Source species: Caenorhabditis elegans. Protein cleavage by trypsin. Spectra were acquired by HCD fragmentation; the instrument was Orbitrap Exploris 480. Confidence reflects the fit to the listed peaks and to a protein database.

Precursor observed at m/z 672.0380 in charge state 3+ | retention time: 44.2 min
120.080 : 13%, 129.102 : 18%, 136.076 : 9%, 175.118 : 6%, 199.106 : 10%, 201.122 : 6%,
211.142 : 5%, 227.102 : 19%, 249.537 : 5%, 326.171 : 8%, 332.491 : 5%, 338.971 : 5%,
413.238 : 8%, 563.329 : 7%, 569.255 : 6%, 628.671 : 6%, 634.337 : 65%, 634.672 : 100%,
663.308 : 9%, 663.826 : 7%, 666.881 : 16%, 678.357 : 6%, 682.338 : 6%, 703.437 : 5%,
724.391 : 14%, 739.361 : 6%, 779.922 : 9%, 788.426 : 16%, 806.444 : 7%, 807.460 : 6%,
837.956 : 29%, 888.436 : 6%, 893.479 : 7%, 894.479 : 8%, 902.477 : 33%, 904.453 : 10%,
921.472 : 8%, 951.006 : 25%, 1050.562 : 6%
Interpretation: IPEVQDLGLKDKDALFGR
ID confidence: 0.99
Mods: none
Chemical formula: C90H148N24O28
Calculated monoisotopic mass: 2013.0895 Da
Mass error: +1.3 ppm
Share of listed intensity explained: 77%
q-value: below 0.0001
Protein: Nuclear pore complex protein 15 (npp-15, P34343)
Marked peaks: [(120.080, "F immonium"), (175.118, "y1"), (199.106, "internal PE-CO"), (211.142, "b2"), (227.102, "internal PE"), (326.171, "internal PEV"), (563.329, "y5"), (569.255, "internal PEVQD"), (634.337, "y17³⁺"), (634.672, "y17³⁺ iso1"), (666.881, "y12²⁺"), (678.357, "y6"), (682.338, "b6"), (724.391, "y13²⁺"), (788.426, "y14²⁺"), (806.444, "y7"), (837.956, "y15²⁺"), (893.479, "y16-H2O²⁺"), (902.477, "y16²⁺"), (904.453, "y8-NH3"), (921.472, "y8"), (951.006, "y17²⁺")]